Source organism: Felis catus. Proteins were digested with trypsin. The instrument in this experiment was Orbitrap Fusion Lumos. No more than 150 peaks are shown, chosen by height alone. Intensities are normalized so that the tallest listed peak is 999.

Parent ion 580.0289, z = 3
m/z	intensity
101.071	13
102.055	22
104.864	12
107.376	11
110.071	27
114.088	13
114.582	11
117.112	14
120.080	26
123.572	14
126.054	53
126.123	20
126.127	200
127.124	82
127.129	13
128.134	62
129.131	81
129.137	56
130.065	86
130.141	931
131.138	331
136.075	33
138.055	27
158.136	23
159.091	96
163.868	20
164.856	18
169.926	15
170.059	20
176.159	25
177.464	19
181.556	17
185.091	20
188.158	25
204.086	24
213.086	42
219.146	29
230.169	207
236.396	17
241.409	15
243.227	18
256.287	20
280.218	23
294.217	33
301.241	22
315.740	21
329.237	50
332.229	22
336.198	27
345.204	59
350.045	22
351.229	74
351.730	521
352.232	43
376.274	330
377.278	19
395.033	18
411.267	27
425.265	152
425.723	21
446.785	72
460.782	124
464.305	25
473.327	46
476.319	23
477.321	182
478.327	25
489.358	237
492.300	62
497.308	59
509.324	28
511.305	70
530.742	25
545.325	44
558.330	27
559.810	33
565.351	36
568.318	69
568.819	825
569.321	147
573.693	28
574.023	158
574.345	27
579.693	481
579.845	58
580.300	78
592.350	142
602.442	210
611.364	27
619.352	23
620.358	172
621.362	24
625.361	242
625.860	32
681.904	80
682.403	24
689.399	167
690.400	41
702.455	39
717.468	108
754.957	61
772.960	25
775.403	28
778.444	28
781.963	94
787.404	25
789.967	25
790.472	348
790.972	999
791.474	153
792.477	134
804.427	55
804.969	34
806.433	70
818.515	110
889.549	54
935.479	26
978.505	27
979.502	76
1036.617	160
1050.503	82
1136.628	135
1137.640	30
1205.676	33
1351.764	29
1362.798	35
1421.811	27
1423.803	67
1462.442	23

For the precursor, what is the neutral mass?
By the relation M = (m/z − 1.00728) × 3, M is 1737.065 Da.

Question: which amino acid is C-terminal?
K, lysine.

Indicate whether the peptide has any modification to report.
Affirmative: a TMT 6/10/11-plex tag on the N-terminus, a TMT 6/10/11-plex tag on K1 and a TMT 6/10/11-plex tag on K9.

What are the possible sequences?
[TMT6plex]-K[TMT6plex]DFATDIIK[TMT6plex] (confident, 99%)

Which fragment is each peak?
imm. F = 120.080, reporter ion = 126.123, reporter ion = 126.127, reporter ion = 127.124, reporter ion = 127.129, reporter ion = 128.134, reporter ion = 129.131, reporter ion = 129.137, reporter ion = 130.141, reporter ion = 131.138, whole tag = 230.169, b1(2+) = 294.217, b2(2+) = 351.730, b2(2+) M+1 = 352.232, y1 = 376.274, y1 M+1 = 377.278, b3(2+) = 425.265, b4(2+) = 460.782, y2 = 489.358, b5(2+) = 511.305, b6-18(2+) = 559.810, b6(2+) = 568.819, b6(2+) M+1 = 569.321, prec-18(3+) = 574.023, prec-17(3+) = 574.345, y3 = 602.442, b7(2+) = 625.361, b7(2+) M+1 = 625.860, b8(2+) = 681.904, b8(2+) M+1 = 682.403, b2 = 702.455, y4 = 717.468, y5 = 818.515, y6 = 889.549, y7 = 1036.617, b6 = 1136.628, b6 M+1 = 1137.640, b8 = 1362.798